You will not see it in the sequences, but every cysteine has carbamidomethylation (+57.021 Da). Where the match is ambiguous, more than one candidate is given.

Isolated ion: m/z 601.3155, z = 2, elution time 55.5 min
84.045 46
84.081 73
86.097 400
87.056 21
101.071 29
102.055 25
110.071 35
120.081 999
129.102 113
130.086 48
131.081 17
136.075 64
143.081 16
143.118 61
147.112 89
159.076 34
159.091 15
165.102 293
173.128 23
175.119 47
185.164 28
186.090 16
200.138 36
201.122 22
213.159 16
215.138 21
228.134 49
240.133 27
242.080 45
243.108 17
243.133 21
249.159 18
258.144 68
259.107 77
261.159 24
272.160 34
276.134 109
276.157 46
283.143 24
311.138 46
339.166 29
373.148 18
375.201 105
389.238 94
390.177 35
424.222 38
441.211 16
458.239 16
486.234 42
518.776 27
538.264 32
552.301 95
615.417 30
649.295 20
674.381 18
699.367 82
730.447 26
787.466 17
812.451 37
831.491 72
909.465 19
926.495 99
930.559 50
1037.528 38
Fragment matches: y1 = 147.112, y2 = 276.157, y3 = 389.238, y4 = 552.301, y5 = 699.367, y6 = 812.451, b2 = 276.134, b3 = 390.177, y1-H2O = 129.102, y1-NH3 = 130.086, y2-H2O = 258.144, y8-H2O++ = 518.776, b2-NH3 = 259.107, b3-NH3 = 373.148, b4-NH3 = 486.234, int NL-CO = 200.138, int LE-CO = 215.138, int NL = 228.134, int QN = 243.108, int LE = 243.133, int LF = 261.159, int FY-CO = 283.143, int FY = 311.138, int NLF = 375.201, int LFY = 424.222, int NLFY = 538.264, immonium E-H2O = 84.045, immonium K-NH3 = 84.081, immonium L/I = 86.097, immonium N = 87.056, immonium Q = 101.071, immonium E = 102.055, immonium F = 120.081, immonium Y = 136.075
Interpretation: FQNLFYLEK - 0.99
Elemental formula: C59H84N12O15
Precursor mass error: -1.2 ppm
Bonds covered: 7 of 8
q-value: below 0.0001
Protein's organism: Phaeodactylum tricornutum
Precursor neutral mass: 1200.616 Da
Order not fixed by the main ion series: F1-Q2

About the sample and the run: Biological source: Phaeodactylum tricornutum. The sample: material: cells. The proteins underwent trypsin digestion. Data were collected on Q Exactive Plus.